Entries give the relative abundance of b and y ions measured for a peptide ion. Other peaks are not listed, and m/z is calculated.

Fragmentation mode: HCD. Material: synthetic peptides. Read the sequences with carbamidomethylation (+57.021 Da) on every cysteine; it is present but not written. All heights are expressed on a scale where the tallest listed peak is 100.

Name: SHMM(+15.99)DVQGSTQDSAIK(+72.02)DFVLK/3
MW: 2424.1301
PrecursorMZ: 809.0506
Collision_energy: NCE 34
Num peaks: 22
147.113 90 y1
225.098 68 b2
260.197 57 y2
356.139 44 b3
359.138 16 b6 2+
359.265 24 y3
423.168 12 b7 2+
451.678 21 b8 2+
503.174 24 b4
506.334 39 y4
618.201 70 b5
621.361 56 y5
717.269 80 b6
821.477 100 y6
845.328 60 b7
902.349 37 b8
934.561 57 y7
989.382 22 b9
1005.598 29 y8
1092.630 50 y9
1207.657 30 y10
1333.515 11 b12

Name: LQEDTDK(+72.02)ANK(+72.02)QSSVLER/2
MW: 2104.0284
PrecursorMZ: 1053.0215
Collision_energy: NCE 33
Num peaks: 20
175.119 31 y1
242.150 45 b2
304.162 19 y2
371.193 16 b3
417.246 46 y3
486.219 9 b4
516.314 7 y4
603.346 22 y5
690.378 55 y6
702.294 6 b6
818.437 56 y7
973.447 8 b8
1018.553 44 y8
1132.596 95 y9
1203.633 100 y10
1403.749 33 y11
1518.776 34 y12
1619.823 20 y13
1734.850 19 y14
1863.893 24 y15

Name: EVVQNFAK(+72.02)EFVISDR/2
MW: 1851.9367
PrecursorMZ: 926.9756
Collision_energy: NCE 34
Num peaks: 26
175.119 49 y1
229.118 60 b2
290.146 10 y2
328.187 11 b3
377.178 62 y3
433.224 1 y7 2+
456.245 5 b4
490.262 52 y4
533.282 4 y8 2+
570.288 4 b5
589.330 27 y5
642.335 1 y10 2+
699.357 14 y11 2+
717.357 5 b6
736.399 43 y6
788.394 2 b7
865.441 61 y7
988.510 2 b8
1065.557 66 y8
1117.552 1 b9
1136.595 100 y9
1283.663 60 y10
1363.689 2 b11
1397.706 76 y11
1525.765 28 y12
1624.833 9 y13

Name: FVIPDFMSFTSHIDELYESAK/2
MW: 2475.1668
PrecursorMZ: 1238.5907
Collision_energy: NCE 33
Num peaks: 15
147.113 23 y1
218.150 13 y2
247.144 100 b2
305.182 40 y3
434.225 12 y4
597.288 18 y5
839.415 13 y7
954.441 22 y8
1058.980 24 y18 2+
1067.526 15 y9
1204.584 29 y10
1291.616 15 y11
1392.664 13 y12
1539.733 16 y13
1626.765 17 y14

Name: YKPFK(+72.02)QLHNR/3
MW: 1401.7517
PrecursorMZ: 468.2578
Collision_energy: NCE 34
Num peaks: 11
175.119 50 y1
289.162 37 y2
292.166 15 b2
426.221 63 y3
434.243 23 y6 2+
507.778 47 y7 2+
539.305 48 y4
556.304 100 y8 2+
667.363 70 y5
867.480 89 y6
1014.548 61 y7

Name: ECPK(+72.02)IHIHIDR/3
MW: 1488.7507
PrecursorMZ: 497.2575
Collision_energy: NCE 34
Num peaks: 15
175.119 53 y1
270.648 24 y4 2+
290.146 13 y2
327.190 5 y5 2+
395.720 29 y6 2+
403.230 23 y3
452.262 15 y7 2+
540.289 65 y4
552.320 35 y8 2+
600.846 100 y9 2+
653.373 54 y5
790.432 77 y6
837.392 7 b6
903.516 59 y7
1103.632 9 y8

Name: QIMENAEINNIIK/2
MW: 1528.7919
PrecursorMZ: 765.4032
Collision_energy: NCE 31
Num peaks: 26
147.113 86 y1
242.150 100 b2
260.197 52 y2
357.729 1 y6 2+
373.190 25 b3
373.281 12 y3
422.250 2 y7 2+
457.769 3 y8 2+
487.324 18 y4
502.233 12 b4
601.367 60 y5
616.276 7 b5
687.313 4 b6
701.374 8 y12 2+
714.451 47 y6
816.356 3 b7
843.493 50 y7
914.531 53 y8
929.440 5 b8
1028.573 62 y9
1043.483 5 b9
1157.526 3 b10
1157.616 36 y10
1288.657 78 y11
1383.694 1 b12
1401.741 5 y12

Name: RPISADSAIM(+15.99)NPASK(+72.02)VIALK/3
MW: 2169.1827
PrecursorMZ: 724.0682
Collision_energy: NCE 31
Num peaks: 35
147.113 49 y1
260.197 10 y2
331.234 40 y3
364.190 5 b7 2+
367.245 2 b3
399.709 15 b8 2+
444.318 35 y4
454.277 4 b4
456.251 14 b9 2+
499.816 46 y9 2+
529.769 6 b10 2+
543.386 15 y5
556.837 5 y10 2+
630.355 9 y11 2+
635.316 5 b12 2+
670.835 10 b13 2+
686.897 2 y12 2+
727.373 21 b7
743.503 5 y6
798.410 100 b8
814.409 43 b15 2+
830.535 31 y7
901.572 8 y8
902.480 1 y17 2+
911.495 48 b9
920.485 8 b17 2+
956.004 6 b18 2+
998.624 65 y9
1007.548 3 y19 2+
1012.546 4 b19 2+
1058.530 32 b10
1112.667 8 y10
1172.573 19 b11
1259.703 3 y11
1427.695 1 b14

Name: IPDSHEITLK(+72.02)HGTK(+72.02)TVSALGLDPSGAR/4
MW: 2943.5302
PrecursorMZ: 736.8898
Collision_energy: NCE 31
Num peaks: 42
175.119 20 y1
211.144 2 b2
244.135 18 y5 2+
246.156 1 y2
301.648 1 y6 2+
303.178 1 y3
386.701 1 y8 2+
390.210 10 y4
396.698 2 b7 2+
413.203 2 b4
443.243 5 y9 2+
487.262 100 y5
501.260 1 b13 3+
550.262 3 b5
580.308 10 y17 3+
602.289 19 y6
634.670 3 b16 3+
663.681 2 b17 3+
672.351 3 b11 2+
679.305 3 b6
687.360 12 b18 3+
715.373 10 y7
722.394 1 y14 2+
751.386 1 b13 2+
772.395 36 y8
792.389 1 b7
851.444 17 b14 2+
852.450 3 b23 3+
869.958 2 y17 2+
881.461 2 b24 3+
885.479 8 y9
901.968 11 b15 2+
951.502 7 b16 2+
956.516 1 y10
995.018 5 b17 2+
1006.520 1 b9
1030.537 11 b18 2+
1043.548 7 y11
1115.589 10 b20 2+
1133.624 1 y21 2+
1206.636 4 b10
1343.695 1 b11